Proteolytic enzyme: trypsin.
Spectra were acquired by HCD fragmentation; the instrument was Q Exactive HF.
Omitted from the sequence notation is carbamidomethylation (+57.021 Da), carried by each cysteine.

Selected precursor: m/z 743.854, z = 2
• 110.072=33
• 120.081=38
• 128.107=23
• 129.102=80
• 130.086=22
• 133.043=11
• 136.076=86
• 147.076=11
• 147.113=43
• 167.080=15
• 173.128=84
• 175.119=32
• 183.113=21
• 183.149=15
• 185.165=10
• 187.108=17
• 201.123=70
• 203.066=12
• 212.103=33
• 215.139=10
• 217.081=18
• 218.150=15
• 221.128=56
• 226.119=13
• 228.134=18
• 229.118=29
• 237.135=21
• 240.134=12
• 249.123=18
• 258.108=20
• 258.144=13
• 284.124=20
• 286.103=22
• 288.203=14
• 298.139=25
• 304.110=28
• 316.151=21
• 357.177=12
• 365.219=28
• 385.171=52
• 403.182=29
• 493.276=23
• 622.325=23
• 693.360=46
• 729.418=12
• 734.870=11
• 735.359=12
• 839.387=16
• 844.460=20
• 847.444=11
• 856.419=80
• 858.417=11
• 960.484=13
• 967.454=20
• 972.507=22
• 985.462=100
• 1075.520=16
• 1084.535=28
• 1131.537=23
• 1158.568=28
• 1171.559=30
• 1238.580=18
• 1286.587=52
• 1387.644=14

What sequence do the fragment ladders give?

Given a precursor m/z of 743.854 and a charge of 2+, the neutral mass equals 1485.693 Da.

y series from the C-terminal end, starting value H2O + H+ (19.018):
y1 147.113: +128.095 = K
y2 218.150: +71.037 = A
y3 365.219: +147.069 = F
y4 493.276: +128.057 = Q
y5 622.325: +129.049 = E
y6 693.360: +71.035 = A
y7 856.419: +163.059 = Y
y8 985.462: +129.043 = E
y9 1084.535: +99.073 = V
y10 1171.559: +87.024 = S
y11 1286.587: +115.028 = D
y12 1387.644: +101.057 = T
Mass difference, last y ion to MH+: 99.06 = V

b-ion ladder, read starting at the N-terminus, from a single proton (1.007):
b2 201.123: +200.116 = a gap, perhaps L/I + S, or T + V
b3 316.151: +115.028 = D
b4 403.182: +87.031 = S

The matching peptide is VTDSVEYAEQFAK; 1485.699 Da is its calculated mass.

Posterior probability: 0.99
Peaks accounted for: 147.11 y1 | 218.15 y2 | 365.22 y3 | 493.28 y4 | 622.33 y5 | 693.36 y6 | 856.42 y7 | 985.46 y8 | 1084.54 y9 | 1171.56 y10 | 1286.59 y11 | 1387.64 y12 | 201.12 b2 | 316.15 b3 | 403.18 b4 | 129.10 y1-18 | 130.09 y1-17 | 839.39 y7-17 | 967.45 y8-18 | 183.11 b2-18 | 298.14 b3-18 | 385.17 b4-18 | 173.13 a2 | 187.11 SV internal | 203.07 DS internal | 217.08 TD internal | 229.12 VE internal | 258.11 EQ internal | 120.08 imm(F) | 136.08 imm(Y)